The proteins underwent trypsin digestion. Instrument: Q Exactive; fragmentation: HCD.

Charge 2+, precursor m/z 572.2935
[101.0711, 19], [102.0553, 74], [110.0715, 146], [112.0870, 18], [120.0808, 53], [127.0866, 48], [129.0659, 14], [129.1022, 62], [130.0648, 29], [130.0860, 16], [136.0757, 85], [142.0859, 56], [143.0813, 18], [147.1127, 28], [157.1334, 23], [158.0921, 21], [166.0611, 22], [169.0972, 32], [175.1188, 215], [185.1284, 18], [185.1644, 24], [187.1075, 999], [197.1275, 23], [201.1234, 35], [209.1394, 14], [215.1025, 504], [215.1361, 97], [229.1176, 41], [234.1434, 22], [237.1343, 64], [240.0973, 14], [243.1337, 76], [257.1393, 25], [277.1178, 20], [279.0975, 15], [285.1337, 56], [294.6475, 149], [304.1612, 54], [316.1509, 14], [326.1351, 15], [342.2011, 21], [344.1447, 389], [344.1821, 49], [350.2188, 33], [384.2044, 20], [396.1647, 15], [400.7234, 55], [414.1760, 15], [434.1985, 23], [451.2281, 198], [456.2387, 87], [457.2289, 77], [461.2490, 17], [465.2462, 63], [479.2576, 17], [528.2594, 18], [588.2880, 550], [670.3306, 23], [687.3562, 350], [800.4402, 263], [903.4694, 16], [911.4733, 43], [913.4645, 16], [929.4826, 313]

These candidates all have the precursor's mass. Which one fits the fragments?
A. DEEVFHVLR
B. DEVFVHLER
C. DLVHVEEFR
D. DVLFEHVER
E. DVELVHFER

E, DVELVHFER.

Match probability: 0.99
Peak annotations:
102.0553: Imm-E
110.0715: Imm-H
112.0870: Imm-R-NH3
120.0808: Imm-F
158.0921: y1-NH3
175.1188: y1
187.1075: a2
201.1234: int VE-CO
209.1394: int VH-CO
215.1025: b2
229.1176: int VE
237.1343: int VH
243.1337: int EL
257.1393: int HF-CO
277.1178: int FE
285.1337: int HF
294.6475: y4^2+
304.1612: y2
316.1509: a3
326.1351: b3-H2O
342.2011: int VEL
344.1447: b3
344.1821: y5^2+
350.2188: int LVH
384.2044: int VHF
396.1647: int HFE-H2O
400.7234: y6^2+
414.1760: int HFE
434.1985: y3-NH3
451.2281: y3
456.2387: y7-H2O^2+
457.2289: b4
465.2462: y7^2+
479.2576: int ELVH
588.2880: y4
670.3306: y5-NH3
687.3562: y5
800.4402: y6
911.4733: y7-H2O
929.4826: y7